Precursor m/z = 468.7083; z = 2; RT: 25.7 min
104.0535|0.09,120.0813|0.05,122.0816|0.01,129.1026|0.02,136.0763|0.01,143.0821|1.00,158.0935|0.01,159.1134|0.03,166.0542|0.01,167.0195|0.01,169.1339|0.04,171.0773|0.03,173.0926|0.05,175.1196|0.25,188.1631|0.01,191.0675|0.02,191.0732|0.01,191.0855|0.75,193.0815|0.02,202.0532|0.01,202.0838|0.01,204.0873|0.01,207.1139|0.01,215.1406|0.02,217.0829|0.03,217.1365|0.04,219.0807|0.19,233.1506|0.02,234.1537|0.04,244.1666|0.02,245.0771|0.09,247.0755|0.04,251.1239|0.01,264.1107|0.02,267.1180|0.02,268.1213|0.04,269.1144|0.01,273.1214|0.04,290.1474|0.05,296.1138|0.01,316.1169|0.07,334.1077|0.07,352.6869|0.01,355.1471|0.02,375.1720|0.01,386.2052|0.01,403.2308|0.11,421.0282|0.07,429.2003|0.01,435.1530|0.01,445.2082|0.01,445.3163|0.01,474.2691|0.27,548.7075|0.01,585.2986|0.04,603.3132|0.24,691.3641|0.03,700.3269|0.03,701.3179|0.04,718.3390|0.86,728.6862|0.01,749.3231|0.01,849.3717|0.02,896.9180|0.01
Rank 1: SMDEAIDR
P(correct): 99%
Other possibilities: -
Calculated mass: 935.4018 Da; Observed mass: 935.402 Da; Order not shown by the fragments: S1-M2
Peak assignments: y6 at 718.3390; a2 at 191.0855; y4 at 474.2691; y1 at 175.1196; y5 at 603.3132; b2 at 219.0807; y3 at 403.2308; DE internal at 245.0771; imm M at 104.0535; b3 at 334.1077; DEA internal at 316.1169; y2 at 290.1474; y5-H2O at 585.2986; MD internal at 247.0755; y2-NH3 at 273.1214; y6-NH3 at 701.3179; y6-H2O at 700.3269; DE-CO internal at 217.0829; DEAI internal at 429.2003; y3-NH3 at 386.2052; y1-NH3 at 158.0935

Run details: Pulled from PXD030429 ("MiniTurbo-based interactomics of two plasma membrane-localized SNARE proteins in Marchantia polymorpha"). Taxon: Marchantia polymorpha. The enzyme used for digestion was trypsin. Data were collected with HCD fragmentation on Q Exactive.